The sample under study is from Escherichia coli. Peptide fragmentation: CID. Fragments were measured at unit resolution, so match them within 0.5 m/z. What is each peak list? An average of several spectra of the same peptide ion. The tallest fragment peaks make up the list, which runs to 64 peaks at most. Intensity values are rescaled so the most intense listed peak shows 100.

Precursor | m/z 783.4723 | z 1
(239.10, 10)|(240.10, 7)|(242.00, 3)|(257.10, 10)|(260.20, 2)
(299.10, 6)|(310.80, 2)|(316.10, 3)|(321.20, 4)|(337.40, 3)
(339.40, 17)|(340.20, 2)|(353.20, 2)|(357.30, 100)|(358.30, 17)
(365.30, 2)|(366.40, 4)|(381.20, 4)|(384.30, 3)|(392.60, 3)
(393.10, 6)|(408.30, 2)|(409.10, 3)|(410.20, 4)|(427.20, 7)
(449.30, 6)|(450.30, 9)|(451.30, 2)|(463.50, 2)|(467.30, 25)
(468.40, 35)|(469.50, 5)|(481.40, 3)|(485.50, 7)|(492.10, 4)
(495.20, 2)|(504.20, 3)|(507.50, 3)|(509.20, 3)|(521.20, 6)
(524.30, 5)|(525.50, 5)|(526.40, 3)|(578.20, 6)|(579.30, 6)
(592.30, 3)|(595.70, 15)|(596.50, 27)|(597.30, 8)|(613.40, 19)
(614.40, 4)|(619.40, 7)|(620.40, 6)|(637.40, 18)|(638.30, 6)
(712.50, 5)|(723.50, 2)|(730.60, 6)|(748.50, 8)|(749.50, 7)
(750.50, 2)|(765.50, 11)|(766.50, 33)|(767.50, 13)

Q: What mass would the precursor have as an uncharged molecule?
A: 782.465 Da; that is (m/z − 1.00728) times 1.

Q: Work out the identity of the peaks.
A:
y3	357.30
y4-NH3	468.40
p-NH3	766.50
y5	613.40
b6	637.40
y3 13C	358.30
p-H2O	765.50
b6 13C	638.30
y4-NH3 13C	469.50
y5 13C	614.40

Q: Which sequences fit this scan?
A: AVQQPIK, 0.99

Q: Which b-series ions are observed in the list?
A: b6.